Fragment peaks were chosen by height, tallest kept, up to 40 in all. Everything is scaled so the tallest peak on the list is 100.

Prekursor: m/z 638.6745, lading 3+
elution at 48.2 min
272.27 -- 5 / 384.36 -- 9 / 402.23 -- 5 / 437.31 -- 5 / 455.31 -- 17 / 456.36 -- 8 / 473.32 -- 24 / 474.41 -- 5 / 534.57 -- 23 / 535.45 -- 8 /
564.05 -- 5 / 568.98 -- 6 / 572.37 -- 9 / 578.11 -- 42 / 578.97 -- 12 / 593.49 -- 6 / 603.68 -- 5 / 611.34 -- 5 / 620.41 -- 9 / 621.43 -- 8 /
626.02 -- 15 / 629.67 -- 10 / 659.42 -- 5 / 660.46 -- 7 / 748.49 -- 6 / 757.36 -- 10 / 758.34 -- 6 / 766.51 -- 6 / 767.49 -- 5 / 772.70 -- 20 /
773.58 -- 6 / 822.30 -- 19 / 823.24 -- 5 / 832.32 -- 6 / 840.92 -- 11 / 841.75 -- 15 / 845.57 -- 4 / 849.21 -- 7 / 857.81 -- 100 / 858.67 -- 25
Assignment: SIAVTRPNN[Deamidated]LVHFTESK, probability 0.50 or SIAVTRPN[Deamidated]NLVHFTESK, probability 0.20 or other, probability 0.30
These differ only in where the modification sits.
Precursor neutral mass: 1913.002 Da
Matched peaks (best match):
272.27 → b3+
534.57 → b10++
748.49 → y6+
772.70 → y13++
822.30 → y14++
840.92 → b15++
857.81 → y15++

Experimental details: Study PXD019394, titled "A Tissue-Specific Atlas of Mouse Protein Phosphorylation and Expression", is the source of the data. The sample is from Mus musculus. Experimental condition: run type: fraction series; material: brain; extract: whole proteome, in-gel tryptic digest; fraction: 1. Peptides were generated by digestion with trypsin. Mass spectrometer LTQ Orbitrap, fragmentation CID. Low-resolution MS/MS; allow 0.5 m/z on fragment masses.